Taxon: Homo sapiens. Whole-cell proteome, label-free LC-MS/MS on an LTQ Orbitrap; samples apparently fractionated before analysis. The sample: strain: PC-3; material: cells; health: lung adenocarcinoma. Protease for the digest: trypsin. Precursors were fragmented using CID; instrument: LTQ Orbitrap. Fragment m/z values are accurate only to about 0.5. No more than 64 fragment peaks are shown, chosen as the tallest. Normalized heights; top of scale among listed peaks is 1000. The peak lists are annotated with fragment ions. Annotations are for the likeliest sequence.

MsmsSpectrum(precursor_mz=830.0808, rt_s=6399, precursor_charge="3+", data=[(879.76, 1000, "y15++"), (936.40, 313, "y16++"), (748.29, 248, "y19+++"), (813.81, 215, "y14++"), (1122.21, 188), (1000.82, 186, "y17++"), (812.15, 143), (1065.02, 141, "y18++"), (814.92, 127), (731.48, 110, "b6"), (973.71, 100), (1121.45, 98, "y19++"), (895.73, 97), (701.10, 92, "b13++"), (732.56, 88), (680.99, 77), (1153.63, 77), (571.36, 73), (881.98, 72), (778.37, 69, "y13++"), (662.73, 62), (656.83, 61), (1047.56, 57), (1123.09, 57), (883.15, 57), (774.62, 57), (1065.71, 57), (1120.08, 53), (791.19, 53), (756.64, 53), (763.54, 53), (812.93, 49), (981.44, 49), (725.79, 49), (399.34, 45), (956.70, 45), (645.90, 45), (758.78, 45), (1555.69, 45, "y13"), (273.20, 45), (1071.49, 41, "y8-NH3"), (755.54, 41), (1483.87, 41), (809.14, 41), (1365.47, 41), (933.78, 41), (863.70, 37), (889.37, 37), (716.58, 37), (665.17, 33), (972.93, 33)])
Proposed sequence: VFLEELMAPVASIWLSQDM[+15.9949]HR 90%
Molecular formula: C112H174N28O32S2 | Calculated mass: 2487.2290 Da | Species: Homo sapiens | Observed mass: 2487.221 Da